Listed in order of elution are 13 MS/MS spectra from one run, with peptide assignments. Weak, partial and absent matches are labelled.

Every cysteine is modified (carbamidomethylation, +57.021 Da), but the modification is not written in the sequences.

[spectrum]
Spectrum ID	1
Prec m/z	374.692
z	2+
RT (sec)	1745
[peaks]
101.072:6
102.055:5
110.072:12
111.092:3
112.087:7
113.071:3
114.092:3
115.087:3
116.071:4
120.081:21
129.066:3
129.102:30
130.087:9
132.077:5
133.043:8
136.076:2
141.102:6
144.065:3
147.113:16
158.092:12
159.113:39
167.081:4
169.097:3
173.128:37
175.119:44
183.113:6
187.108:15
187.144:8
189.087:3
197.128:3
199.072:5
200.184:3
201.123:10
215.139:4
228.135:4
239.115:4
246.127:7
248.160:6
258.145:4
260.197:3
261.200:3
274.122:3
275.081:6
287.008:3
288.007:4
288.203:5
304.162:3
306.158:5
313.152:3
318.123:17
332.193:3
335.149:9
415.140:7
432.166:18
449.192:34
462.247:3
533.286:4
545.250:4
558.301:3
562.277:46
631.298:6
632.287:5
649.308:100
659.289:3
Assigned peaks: 101.072 = imm Q | 112.087 = imm R-NH3 | 158.092 = y(1)-NH3 | 159.113 = a(2) | 169.097 = b(2)-H2O | 175.119 = y(1) | 187.108 = b(2) | 258.145 = b(3) | 545.250 = y(5)-NH3 | 562.277 = y(5) | 631.298 = y(6)-H2O | 632.287 = y(6)-NH3 | 649.308 = y(6)
Sequences that fit:
- VSAQMGR 0.95
Monoisotopic mass: 747.3698 Da | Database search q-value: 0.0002 | From protein: Dynein axonemal heavy chain 11 (Dnah11, E9Q7N9)

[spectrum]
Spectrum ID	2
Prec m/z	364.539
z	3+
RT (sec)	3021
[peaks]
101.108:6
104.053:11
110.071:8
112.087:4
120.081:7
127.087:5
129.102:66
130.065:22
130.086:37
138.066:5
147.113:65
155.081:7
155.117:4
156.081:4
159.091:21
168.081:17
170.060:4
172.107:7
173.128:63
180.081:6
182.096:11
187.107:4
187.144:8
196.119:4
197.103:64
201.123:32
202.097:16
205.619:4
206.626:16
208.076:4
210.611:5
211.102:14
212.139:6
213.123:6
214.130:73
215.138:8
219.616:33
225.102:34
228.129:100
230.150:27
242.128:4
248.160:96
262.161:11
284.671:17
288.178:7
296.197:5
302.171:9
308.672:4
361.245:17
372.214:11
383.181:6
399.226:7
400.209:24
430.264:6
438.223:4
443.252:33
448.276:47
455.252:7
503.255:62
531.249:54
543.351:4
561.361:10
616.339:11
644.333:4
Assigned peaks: 101.108 = imm K | 104.053 = imm M | 112.087 = imm R-NH3 | 129.102 = y(1)-H2O | 130.086 = y(1)-NH3 | 147.113 = y(1) | 159.091 = imm W | 173.128 = int. LS-CO | 187.144 = int. LT-CO | 196.119 = b(2)-H2O | 197.103 = b(2)-NH3 | 201.123 = int. LS | 214.130 = b(2) | 215.138 = int. LT | 230.150 = y(2)-H2O | 248.160 = y(2) | 302.171 = int. SLT | 361.245 = y(3) | 372.214 = a(3) | 383.181 = b(3)-NH3 | 400.209 = b(3) | 430.264 = y(4)-H2O | 448.276 = y(4) | 503.255 = a(4) | 531.249 = b(4) | 543.351 = y(5)-H2O | 561.361 = y(5) | 616.339 = a(5) | 644.333 = b(5)
Sequences that fit:
- GRWMLSLTK 0.99
Monoisotopic mass: 1090.5957 Da | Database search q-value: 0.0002 | From protein: 2',3'-cyclic-nucleotide 3'-phosphodiesterase (Cnp, P16330)

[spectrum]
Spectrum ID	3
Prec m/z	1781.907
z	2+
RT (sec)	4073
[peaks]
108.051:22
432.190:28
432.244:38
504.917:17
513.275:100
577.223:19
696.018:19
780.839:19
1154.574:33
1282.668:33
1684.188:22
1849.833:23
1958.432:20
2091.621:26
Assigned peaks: 513.275 = y(5) | 1154.574 = y(12) | 1282.668 = y(13)
Sequences that fit:
- TAGAQVVLTDQELQLWPSDLDKPSASEGLPPGSR 0.60

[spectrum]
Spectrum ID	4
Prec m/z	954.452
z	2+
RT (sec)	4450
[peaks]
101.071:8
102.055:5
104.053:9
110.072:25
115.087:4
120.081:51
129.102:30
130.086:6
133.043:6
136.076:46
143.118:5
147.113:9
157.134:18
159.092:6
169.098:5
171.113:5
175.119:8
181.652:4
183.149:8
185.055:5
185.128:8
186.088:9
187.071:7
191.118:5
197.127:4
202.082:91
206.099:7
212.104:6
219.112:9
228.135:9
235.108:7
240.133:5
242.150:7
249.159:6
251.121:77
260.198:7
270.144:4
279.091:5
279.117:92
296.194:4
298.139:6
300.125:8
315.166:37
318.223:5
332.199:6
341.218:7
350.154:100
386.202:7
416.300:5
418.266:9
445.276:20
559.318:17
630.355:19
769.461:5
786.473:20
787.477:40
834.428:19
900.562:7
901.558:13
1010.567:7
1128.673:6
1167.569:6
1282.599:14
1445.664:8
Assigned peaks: 101.071 = imm Q | 102.055 = imm E | 104.053 = imm M | 120.081 = imm F | 129.102 = y(1)-H2O | 130.086 = y(1)-NH3 | 136.076 = imm Y | 147.113 = y(1) | 157.134 = int. AI-CO | 185.128 = int. AI | 186.088 = int. AN | 187.071 = int. EG | 191.118 = int. FA-CO | 219.112 = int. FA | 242.150 = int. QI | 251.121 = a(2) | 260.198 = y(2) | 279.117 = b(2) | 332.199 = int. FAI | 350.154 = b(3) | 445.276 = y(4) | 559.318 = y(5) | 630.355 = y(6) | 1167.569 = y(11) | 1282.599 = y(12) | 1445.664 = y(13)
Sequences that fit:
- MFAIYDGFEGFANGQIK 0.99
Monoisotopic mass: 1906.8924 Da | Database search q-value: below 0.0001 | From protein: ATP-dependent 6-phosphofructokinase, platelet type (Pfkp, Q9WUA3)

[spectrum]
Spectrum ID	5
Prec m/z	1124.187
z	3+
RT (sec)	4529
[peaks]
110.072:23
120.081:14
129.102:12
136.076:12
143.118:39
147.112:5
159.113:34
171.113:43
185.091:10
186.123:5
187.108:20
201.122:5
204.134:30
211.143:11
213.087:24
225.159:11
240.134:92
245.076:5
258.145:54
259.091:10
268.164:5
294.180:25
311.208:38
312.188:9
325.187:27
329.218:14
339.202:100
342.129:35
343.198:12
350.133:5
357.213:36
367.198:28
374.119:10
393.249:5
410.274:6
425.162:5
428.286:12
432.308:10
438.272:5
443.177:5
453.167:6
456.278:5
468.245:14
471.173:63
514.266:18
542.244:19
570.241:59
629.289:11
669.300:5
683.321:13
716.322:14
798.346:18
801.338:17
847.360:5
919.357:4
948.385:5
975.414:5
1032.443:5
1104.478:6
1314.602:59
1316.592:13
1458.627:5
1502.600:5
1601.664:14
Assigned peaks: 110.072 = imm H | 120.081 = imm F | 129.102 = y(1)-H2O | 136.076 = imm Y | 143.118 = a(2) | 147.112 = y(1) | 171.113 = b(2) | 185.091 = int. PD-CO | 186.123 = y(2)-H2O | 187.108 = y(2)-NH3 | 201.122 = int. LS | 204.134 = y(2) | 211.143 = int. PL | 213.087 = int. PD | 240.134 = b(3)-H2O | 245.076 = int. DE | 258.145 = b(3) | 259.091 = int. EE | 329.218 = a(4) | 339.202 = b(4)-H2O | 342.129 = int. PDE | 350.133 = int. YEG | 357.213 = b(4) | 367.198 = y(3) | 374.119 = int. DEE | 428.286 = a(5) | 438.272 = b(5)-H2O | 456.278 = b(5) | 468.245 = int. PLEQ | 471.173 = int. PDEE | 514.266 = y(4) | 570.241 = int. PDEEV | 629.289 = y(5) | 683.321 = int. PDEEVI | 716.322 = y(6) | 847.360 = y(7) | 975.414 = y(8) | 1104.478 = y(9) | 1314.602 = y(11)
Sequences that fit:
- GLSVVPDEEVIDMYEGSHVPLEQMSDFYGK 0.90
Monoisotopic mass: 3369.5421 Da | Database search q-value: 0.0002

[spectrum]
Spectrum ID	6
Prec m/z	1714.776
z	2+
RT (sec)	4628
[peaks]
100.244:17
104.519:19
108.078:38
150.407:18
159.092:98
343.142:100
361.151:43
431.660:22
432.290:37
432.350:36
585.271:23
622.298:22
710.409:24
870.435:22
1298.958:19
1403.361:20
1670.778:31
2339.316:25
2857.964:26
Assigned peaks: 159.092 = imm W | 343.142 = b(3)-H2O | 361.151 = b(3) | 710.409 = y(6) | 870.435 = y(7) | 1670.778 = y(15)
Sequences that fit:
- SSWVMTCAYAPSGNFVACGGLDNICSIYSLK 0.60

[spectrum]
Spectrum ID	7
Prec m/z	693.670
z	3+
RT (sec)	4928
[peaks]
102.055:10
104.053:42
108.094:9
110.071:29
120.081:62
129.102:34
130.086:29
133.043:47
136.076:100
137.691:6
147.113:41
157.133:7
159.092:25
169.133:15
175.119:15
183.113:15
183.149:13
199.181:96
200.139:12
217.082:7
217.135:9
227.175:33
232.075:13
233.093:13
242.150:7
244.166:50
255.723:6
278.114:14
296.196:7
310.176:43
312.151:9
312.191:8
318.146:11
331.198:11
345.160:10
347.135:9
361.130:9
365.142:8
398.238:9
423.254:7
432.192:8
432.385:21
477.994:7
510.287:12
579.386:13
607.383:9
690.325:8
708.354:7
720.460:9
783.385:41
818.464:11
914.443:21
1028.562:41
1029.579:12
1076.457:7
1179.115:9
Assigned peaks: 102.055 = imm E | 104.053 = imm M | 129.102 = y(1)-H2O | 130.086 = y(1)-NH3 | 133.043 = imm C(cam) | 136.076 = imm Y | 147.113 = y(1) | 278.114 = b(2) | 310.176 = y(2) | 318.146 = int. SMV | 345.160 = int. ICA | 347.135 = b(3)-H2O | 365.142 = b(3) | 423.254 = y(3) | 432.192 = int. NSMV | 510.287 = y(4) | 690.325 = b(6)-H2O | 708.354 = y(6)-H2O | 783.385 = y(7) | 914.443 = y(8)
Sequences that fit:
- YNSMVLICALMGSESLYK 0.90
Monoisotopic mass: 2077.9887 Da | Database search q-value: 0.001 | From protein: Rap1 GTPase-GDP dissociation stimulator 1 (Rap1gds1, E9Q912)

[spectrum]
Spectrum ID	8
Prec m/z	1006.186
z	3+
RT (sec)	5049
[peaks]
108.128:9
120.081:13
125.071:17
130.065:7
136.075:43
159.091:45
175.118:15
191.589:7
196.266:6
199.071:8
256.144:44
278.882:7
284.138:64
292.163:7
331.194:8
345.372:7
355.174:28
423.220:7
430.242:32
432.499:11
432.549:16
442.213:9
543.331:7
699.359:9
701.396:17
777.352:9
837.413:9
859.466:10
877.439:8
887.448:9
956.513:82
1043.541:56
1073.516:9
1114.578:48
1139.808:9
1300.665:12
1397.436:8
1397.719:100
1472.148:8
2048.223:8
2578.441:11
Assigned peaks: 136.075 = imm Y | 159.091 = imm W | 175.118 = y(1) | 256.144 = int. PW-CO | 284.138 = int. PW | 292.163 = a(3) | 355.174 = int. PWA | 430.242 = y(4) | 543.331 = y(5) | 699.359 = y(14)++ | 701.396 = y(7) | 859.466 = y(9) | 956.513 = y(10) | 1043.541 = y(11) | 1114.578 = y(12) | 1300.665 = y(13) | 1397.719 = y(14)
Sequences that fit:
- VGYWAEGLTLDTSIIPWASPSAGTLPASR 0.90
Monoisotopic mass: 3015.5342 Da | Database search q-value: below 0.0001 | From protein: Metabotropic glutamate receptor 2 (Grm2, Q14BI2)

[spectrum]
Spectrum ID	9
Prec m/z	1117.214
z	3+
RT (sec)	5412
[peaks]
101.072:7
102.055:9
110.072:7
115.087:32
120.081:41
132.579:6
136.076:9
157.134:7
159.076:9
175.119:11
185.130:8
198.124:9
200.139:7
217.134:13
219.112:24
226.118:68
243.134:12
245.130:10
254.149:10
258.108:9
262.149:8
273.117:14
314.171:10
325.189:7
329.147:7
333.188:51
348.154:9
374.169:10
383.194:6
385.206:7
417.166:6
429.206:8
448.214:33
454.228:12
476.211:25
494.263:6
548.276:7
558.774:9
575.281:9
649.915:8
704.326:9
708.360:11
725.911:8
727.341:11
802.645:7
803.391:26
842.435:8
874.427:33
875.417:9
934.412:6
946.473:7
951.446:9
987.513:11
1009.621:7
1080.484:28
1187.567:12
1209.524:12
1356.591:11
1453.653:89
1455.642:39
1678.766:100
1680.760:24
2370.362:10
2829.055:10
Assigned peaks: 101.072 = imm Q | 102.055 = imm E | 120.081 = imm F | 157.134 = int. AI-CO | 159.076 = int. SA | 175.119 = y(1) | 185.130 = int. AI | 198.124 = int. PQ-CO | 217.134 = int. PF-CO | 219.112 = b(2) | 226.118 = int. PQ | 243.134 = int. IE | 245.130 = int. PF | 258.108 = int. EQ | 262.149 = y(2) | 273.117 = int. SAN | 314.171 = int. AIE | 333.188 = y(3) | 348.154 = b(3) | 374.169 = int. PFE | 385.206 = int. AIEA | 448.214 = y(4) | 476.211 = b(4) | 575.281 = b(5) | 704.326 = b(6) | 708.360 = y(6) | 727.341 = y(12)++ | 803.391 = b(7) | 874.427 = b(8) | 934.412 = y(8)-NH3 | 951.446 = y(8) | 987.513 = b(9) | 1080.484 = y(9) | 1209.524 = y(10) | 1356.591 = y(11) | 1453.653 = y(12) | 1678.766 = y(14)
Sequences that fit:
- FAEQVEVAIEALSANVPQPFEENEFIDASR 0.99
Monoisotopic mass: 3348.6150 Da | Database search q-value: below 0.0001 | From protein: Catenin alpha-2 (Ctnna2, Q61301)

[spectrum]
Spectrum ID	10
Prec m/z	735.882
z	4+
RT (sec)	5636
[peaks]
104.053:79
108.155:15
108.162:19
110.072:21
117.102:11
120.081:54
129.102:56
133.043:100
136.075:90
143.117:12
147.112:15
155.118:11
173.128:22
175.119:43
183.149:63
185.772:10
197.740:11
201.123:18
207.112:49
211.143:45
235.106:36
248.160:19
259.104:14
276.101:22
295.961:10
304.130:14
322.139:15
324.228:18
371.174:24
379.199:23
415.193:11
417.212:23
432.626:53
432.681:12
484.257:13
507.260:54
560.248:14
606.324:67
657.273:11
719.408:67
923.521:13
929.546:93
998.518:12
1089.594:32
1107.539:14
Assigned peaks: 104.053 = imm M | 129.102 = y(1)-H2O | 133.043 = imm C(cam) | 136.075 = imm Y | 147.112 = y(1) | 173.128 = int. SI-CO | 183.149 = int. PI-CO | 201.123 = int. SI | 207.112 = a(2) | 211.143 = int. PI | 235.106 = b(2) | 248.160 = y(2) | 259.104 = int. SNG | 276.101 = int. SGM | 304.130 = b(3)-H2O | 322.139 = b(3) | 324.228 = int. PII | 371.174 = int. CPI | 379.199 = y(3) | 417.212 = b(4)-H2O | 484.257 = int. CPII | 507.260 = y(5) | 606.324 = y(6) | 719.408 = y(7) | 929.546 = y(9) | 1107.539 = b(11)
Sequences that fit:
- YASILMGISNGVGTLSGMVCPIIVGAMTK 0.85
Monoisotopic mass: 2939.4993 Da

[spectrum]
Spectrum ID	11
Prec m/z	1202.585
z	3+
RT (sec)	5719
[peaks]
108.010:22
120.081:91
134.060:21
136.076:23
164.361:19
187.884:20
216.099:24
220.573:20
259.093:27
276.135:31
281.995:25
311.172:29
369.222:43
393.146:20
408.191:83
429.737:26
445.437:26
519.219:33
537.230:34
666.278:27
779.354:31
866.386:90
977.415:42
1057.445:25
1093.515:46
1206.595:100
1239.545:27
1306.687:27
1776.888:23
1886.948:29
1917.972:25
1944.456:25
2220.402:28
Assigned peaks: 120.081 = imm F | 136.076 = imm Y | 259.093 = int. EE | 408.191 = y(3) | 519.219 = y(4)-H2O | 537.230 = y(4) | 666.278 = y(5) | 779.354 = y(6) | 866.386 = y(7) | 977.415 = y(8)-NH3 | 1093.515 = y(9) | 1206.595 = y(10) | 1239.545 = b(12)
Sequences that fit:
- LSSANTSYLMGNLEEISSFQQVLVQSLEECTK 0.90
Monoisotopic mass: 3604.7277 Da | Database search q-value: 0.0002 | From protein: Rho guanine nucleotide exchange factor 7 (Arhgef7, Q9ES28)

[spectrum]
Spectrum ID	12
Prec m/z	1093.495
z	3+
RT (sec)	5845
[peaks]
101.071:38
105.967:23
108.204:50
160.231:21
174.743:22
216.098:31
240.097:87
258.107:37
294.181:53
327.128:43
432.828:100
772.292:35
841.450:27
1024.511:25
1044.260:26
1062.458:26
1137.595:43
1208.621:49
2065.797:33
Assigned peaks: 101.071 = imm Q | 216.098 = int. QS | 240.097 = b(2)-H2O | 258.107 = b(2) | 294.181 = y(2) | 327.128 = b(3)-H2O | 772.292 = b(7)-H2O | 1024.511 = y(8) | 1137.595 = y(9) | 1208.621 = y(10)
Sequences that fit:
- EQSQMDAYTSDEQESLEVAIQCLETVFK 0.60

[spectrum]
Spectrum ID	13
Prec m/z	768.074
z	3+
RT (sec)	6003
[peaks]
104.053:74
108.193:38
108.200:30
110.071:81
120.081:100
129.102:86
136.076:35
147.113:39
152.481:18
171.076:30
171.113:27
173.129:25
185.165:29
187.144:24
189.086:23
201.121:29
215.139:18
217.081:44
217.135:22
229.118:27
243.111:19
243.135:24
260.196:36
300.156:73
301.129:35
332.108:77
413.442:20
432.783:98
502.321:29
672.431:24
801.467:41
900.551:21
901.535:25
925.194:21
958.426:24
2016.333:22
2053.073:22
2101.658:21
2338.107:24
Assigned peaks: 104.053 = imm M | 110.071 = imm H | 129.102 = y(1)-H2O | 136.076 = imm Y | 147.113 = y(1) | 189.086 = a(2) | 217.081 = b(2) | 260.196 = y(2) | 300.156 = int. VEA | 332.108 = b(3) | 502.321 = y(4) | 672.431 = y(6) | 801.467 = y(7) | 900.551 = y(8) | 958.426 = b(8)
Sequences that fit:
- TDDLVYHNVMTLVEAVLELK 0.90
Monoisotopic mass: 2301.1926 Da | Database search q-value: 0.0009 | From protein: Protein-tyrosine kinase 2-beta (Ptk2b, Q9QVP9)

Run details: The sample material stems from Mus musculus. Conditions of this sample: strain: C57BL/6J; material: hippocampus; time: 7 days after status epilepticus induction. enzyme=trypsin. Instrument | Q Exactive.